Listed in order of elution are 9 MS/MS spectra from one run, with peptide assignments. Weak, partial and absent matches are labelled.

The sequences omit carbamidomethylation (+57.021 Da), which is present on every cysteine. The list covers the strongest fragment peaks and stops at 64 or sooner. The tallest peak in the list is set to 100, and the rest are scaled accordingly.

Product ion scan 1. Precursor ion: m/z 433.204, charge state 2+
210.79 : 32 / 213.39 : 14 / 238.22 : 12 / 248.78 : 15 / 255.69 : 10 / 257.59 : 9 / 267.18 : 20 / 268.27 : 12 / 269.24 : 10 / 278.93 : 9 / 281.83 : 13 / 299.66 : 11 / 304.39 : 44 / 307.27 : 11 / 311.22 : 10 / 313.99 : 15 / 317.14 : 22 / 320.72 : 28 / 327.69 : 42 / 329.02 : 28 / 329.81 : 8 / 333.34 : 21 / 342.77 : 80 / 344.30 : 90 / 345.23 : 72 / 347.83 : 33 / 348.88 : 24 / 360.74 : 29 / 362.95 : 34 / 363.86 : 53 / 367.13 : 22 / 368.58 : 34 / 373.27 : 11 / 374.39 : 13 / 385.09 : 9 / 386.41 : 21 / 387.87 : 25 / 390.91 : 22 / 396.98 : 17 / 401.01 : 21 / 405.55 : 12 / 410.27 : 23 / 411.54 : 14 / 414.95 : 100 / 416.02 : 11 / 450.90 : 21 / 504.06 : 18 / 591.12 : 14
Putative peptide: no confident match
Precursor neutral mass: 864.393 Da

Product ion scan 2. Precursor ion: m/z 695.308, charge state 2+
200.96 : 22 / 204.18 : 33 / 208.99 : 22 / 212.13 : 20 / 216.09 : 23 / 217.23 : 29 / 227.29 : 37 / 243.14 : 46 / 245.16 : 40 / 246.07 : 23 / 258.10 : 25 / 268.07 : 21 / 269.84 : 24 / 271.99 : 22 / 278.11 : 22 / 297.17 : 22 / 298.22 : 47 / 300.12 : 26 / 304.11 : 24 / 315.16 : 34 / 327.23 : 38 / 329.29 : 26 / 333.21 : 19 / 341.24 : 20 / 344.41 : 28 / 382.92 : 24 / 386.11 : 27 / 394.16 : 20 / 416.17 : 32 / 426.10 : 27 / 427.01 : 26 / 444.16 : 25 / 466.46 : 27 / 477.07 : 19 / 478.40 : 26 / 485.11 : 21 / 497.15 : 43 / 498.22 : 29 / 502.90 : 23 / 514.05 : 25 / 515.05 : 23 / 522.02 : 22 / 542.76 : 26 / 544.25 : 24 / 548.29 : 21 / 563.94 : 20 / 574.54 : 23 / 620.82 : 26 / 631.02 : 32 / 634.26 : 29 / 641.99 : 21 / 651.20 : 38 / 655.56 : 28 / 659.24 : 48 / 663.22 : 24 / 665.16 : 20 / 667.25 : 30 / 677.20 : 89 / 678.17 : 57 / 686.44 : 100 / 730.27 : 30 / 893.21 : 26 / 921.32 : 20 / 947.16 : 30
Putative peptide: not identified
Precursor neutral mass: 1388.601 Da

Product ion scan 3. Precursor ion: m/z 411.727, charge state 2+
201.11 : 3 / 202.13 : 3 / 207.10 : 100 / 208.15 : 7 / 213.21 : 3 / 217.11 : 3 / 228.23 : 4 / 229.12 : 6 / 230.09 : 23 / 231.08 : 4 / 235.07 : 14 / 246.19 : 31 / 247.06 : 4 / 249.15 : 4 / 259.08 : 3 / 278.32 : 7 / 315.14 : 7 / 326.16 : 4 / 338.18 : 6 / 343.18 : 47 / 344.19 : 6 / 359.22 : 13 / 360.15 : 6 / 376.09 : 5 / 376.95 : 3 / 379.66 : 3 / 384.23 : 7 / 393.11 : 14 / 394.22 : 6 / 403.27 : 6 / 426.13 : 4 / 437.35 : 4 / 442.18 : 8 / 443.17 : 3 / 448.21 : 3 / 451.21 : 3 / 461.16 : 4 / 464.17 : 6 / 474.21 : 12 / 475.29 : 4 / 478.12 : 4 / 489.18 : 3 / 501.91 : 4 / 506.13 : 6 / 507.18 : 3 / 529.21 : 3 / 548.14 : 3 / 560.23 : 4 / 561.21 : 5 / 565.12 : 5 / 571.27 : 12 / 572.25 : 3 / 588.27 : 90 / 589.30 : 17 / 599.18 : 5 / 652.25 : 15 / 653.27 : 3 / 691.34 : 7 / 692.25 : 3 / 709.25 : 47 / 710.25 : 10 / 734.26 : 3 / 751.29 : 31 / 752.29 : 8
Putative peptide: not identified
Precursor neutral mass: 821.439 Da

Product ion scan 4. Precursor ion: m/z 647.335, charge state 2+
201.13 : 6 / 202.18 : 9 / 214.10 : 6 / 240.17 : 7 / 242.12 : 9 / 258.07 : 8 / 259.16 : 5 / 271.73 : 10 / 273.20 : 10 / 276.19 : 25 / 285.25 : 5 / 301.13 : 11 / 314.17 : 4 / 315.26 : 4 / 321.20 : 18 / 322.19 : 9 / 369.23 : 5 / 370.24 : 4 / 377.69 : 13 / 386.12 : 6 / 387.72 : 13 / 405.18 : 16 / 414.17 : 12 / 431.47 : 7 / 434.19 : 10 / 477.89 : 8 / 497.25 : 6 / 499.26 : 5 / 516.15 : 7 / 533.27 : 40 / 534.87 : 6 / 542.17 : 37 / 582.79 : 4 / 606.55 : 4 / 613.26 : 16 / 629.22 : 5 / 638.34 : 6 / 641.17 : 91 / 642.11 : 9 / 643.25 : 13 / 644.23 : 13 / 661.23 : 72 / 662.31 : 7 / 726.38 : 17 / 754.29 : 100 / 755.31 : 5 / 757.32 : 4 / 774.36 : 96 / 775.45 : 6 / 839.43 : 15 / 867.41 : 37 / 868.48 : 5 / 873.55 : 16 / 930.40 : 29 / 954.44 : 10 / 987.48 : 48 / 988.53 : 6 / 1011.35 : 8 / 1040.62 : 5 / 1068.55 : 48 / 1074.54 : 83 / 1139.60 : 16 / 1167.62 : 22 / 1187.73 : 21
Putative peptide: no confident match
Precursor neutral mass: 1292.655 Da

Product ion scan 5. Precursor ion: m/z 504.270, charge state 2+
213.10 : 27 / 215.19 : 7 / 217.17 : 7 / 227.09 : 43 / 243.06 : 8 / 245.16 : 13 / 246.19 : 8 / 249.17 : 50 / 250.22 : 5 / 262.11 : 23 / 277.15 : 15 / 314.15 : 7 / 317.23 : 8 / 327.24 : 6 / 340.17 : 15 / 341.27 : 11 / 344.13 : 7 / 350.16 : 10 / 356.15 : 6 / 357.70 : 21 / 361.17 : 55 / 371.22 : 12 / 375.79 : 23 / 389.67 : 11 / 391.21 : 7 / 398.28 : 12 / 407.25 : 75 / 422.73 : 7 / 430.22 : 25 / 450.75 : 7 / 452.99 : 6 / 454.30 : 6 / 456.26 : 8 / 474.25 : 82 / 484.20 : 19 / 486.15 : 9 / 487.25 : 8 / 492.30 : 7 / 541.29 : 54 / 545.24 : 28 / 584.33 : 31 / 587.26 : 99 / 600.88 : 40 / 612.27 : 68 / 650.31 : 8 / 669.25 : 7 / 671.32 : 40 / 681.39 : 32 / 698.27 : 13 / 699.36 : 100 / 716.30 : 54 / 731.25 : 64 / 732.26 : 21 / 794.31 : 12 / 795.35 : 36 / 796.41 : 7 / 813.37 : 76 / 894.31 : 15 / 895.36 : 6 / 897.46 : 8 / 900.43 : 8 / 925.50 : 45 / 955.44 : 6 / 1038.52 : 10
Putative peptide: LYWDIAAR - 0.90
Elemental formula: C48H70N12O12; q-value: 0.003; Precursor neutral mass: 1006.525 Da; Residues the ladder does not order: A6-R8
Fragment matches: 317.23 -> y3, 430.22 -> y4, 545.24 -> y5, 731.25 -> y6, 894.31 -> y7, 277.15 -> b2, 249.17 -> a2, 732.26 -> y6 iso1, 895.36 -> y7 iso1

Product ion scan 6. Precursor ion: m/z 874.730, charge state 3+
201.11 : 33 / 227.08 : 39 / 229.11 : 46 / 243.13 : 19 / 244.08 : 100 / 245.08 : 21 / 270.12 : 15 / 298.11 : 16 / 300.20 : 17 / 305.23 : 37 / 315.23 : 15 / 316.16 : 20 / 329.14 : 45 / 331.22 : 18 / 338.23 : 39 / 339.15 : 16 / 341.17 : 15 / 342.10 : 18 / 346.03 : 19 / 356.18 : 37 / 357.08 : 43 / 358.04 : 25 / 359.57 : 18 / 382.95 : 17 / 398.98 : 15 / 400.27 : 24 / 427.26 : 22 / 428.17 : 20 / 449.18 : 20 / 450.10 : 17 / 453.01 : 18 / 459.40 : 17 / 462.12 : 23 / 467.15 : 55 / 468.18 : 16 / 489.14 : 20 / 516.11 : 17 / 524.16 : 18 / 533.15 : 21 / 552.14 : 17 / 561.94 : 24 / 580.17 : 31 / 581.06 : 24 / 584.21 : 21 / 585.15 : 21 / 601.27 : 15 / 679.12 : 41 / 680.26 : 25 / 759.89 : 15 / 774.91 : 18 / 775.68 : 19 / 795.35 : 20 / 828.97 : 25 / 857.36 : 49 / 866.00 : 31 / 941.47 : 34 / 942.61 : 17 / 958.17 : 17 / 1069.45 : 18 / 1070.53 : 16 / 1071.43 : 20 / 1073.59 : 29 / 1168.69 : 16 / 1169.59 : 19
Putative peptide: unassigned
Precursor neutral mass: 2621.168 Da

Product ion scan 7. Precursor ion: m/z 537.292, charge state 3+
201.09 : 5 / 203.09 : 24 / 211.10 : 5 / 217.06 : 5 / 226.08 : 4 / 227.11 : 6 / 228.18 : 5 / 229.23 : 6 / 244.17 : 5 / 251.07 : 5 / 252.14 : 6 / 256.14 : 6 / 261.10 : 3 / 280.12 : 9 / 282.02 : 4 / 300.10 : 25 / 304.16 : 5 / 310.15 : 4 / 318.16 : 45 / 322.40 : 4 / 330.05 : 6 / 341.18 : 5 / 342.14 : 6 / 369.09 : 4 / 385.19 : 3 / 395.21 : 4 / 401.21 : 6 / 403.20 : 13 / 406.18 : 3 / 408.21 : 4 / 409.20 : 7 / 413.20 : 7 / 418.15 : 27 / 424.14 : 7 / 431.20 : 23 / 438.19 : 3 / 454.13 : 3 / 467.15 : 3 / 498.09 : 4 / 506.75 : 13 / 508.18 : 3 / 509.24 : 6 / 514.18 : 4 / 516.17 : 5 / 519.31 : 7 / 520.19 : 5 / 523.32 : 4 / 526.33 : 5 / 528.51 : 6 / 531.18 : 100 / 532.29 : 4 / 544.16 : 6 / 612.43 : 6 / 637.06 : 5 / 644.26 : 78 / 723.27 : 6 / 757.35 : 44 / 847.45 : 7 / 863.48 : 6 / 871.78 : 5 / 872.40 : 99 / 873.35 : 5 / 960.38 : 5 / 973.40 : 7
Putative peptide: not identified
Precursor neutral mass: 1608.854 Da

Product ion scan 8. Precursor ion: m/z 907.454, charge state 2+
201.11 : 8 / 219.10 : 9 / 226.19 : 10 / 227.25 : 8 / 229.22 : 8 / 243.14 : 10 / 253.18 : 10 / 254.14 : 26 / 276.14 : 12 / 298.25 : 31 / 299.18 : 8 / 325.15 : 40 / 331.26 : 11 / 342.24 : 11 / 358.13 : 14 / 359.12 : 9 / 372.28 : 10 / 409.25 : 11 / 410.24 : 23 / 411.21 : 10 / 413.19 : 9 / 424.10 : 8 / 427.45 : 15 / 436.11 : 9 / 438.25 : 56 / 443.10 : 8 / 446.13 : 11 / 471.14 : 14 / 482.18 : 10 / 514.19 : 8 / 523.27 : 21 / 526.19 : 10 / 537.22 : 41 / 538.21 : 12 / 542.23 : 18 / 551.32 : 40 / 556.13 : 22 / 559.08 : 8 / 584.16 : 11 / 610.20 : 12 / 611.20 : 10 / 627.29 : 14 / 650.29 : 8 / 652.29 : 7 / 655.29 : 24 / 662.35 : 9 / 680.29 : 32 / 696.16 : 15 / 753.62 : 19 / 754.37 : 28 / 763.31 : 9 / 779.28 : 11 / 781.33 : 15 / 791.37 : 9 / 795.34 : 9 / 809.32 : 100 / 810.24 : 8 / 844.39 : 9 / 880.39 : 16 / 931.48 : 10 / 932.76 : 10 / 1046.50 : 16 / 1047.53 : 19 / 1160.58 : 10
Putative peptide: unidentified
Precursor neutral mass: 1812.893 Da

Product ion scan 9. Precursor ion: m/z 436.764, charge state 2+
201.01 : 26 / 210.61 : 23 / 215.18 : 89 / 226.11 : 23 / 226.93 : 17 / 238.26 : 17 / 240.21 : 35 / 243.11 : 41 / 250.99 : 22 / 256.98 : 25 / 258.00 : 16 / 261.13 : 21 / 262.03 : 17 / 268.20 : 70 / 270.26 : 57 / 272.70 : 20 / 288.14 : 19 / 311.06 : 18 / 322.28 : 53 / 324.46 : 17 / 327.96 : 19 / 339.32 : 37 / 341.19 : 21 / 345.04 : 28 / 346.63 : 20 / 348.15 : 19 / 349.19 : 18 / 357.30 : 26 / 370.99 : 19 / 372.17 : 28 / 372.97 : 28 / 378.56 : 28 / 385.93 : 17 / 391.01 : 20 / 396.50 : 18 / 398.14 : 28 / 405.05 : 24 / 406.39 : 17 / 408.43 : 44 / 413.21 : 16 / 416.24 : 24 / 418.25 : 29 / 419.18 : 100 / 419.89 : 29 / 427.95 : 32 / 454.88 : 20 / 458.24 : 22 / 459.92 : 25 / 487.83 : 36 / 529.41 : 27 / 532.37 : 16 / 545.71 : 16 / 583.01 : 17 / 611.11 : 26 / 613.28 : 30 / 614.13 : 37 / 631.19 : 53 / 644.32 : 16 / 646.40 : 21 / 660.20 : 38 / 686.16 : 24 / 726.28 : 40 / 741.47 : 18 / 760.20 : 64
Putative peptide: no peptide assigned
Precursor neutral mass: 871.513 Da

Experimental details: organism=Bacillus subtilis subsp. subtilis NCIB 3610 = ATCC 6051 = DSM 10. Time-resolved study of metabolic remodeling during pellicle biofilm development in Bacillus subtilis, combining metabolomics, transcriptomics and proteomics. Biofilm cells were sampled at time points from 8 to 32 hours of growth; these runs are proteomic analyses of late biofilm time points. Experimental condition: strain: NCIB 3610; material: pellicle biofilm cells; time: 32 h. The protease used was trypsin. Peptide fragmentation: HCD. Fragment masses are of low resolution, good to about 0.5 m/z.